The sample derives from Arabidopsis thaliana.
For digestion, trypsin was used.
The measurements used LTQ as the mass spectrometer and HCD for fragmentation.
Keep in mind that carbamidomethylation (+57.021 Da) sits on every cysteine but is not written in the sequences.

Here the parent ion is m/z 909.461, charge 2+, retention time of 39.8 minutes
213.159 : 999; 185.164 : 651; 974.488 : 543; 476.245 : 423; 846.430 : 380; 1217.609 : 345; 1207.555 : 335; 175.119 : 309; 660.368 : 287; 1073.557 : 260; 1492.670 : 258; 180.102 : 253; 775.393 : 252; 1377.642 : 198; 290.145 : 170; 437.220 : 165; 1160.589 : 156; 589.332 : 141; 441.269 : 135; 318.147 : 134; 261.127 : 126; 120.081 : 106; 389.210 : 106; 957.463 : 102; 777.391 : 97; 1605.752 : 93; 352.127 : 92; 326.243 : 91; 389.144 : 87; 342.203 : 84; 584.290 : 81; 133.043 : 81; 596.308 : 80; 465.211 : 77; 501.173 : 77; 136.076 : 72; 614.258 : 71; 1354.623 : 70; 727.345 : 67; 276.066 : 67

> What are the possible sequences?
1) VLLDCGSVQADALSVDR, probability 99%

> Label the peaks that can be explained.
175.119 y1; 290.145 y2; 389.210 y3; 476.245 y4; 589.332 y5; 660.368 y6; 775.393 y7; 846.430 y8; 974.488 y9; 1073.557 y10; 1160.589 y11; 1217.609 y12; 1377.642 y13; 1492.670 y14; 1605.752 y15; 213.159 b2; 326.243 b3; 441.269 b4; 957.463 y9-NH3; 727.345 b7-H2O; 185.164 a2; 276.066 internal DC; 342.203 internal LLD; 133.043 imm C(cam)

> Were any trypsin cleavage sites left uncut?
No missed sites.

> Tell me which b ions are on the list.
b2, b3 and b4.

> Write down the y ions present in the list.
y1, y2, y3, y4, y5, y6, y7, y8, y9, y10, y11, y12, y13, y14 and y15.

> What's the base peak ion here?
You are looking at b2 at m/z 213.159, which corresponds to the first 2 residues (VL), charge 1+.